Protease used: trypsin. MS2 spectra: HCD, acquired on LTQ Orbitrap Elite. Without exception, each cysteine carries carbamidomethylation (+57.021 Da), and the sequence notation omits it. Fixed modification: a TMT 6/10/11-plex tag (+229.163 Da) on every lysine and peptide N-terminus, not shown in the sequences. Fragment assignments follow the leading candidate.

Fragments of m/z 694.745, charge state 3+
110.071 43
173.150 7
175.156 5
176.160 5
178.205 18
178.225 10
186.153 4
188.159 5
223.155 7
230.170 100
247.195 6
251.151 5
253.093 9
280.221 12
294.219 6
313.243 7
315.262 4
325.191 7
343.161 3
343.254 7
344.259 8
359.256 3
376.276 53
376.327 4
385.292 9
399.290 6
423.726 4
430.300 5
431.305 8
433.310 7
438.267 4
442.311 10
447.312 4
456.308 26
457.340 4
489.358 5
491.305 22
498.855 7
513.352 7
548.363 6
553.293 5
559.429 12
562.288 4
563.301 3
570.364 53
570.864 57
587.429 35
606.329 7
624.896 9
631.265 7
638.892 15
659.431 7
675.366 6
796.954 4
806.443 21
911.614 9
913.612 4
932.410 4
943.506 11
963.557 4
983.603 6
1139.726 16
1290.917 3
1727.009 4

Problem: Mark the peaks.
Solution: [(376.276, "y1 +K"), (491.305, "y2 +D"), (606.329, "y3 +D"), (806.443, "y5 +LS"), (943.506, "y6 +H"), (587.429, "b1 +K"), (294.219, "b1²⁺"), (399.290, "b3²⁺ +PL"), (911.614, "b4 +N"), (456.308, "b4²⁺"), (1139.726, "b6 +ID"), (570.364, "b6²⁺"), (638.892, "b7²⁺ +H"), (359.256, "y1-NH3"), (559.429, "a1"), (223.155, "HL-CO internal"), (251.151, "HL internal"), (253.093, "DH internal"), (343.161, "NID internal"), (110.071, "immonium H"), (230.170, "cleaved tag"), (570.864, "b6²⁺+i")]

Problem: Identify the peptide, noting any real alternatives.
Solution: KPLNIDHLSDDK (0.99)

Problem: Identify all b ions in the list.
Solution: b1, b3, b4, b6 and b7.

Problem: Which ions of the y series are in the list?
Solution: y1, y2, y3, y5 and y6.

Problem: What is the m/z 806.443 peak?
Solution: m/z 806.443 is y5: the last 5 residues (LSDDK), charge 1+.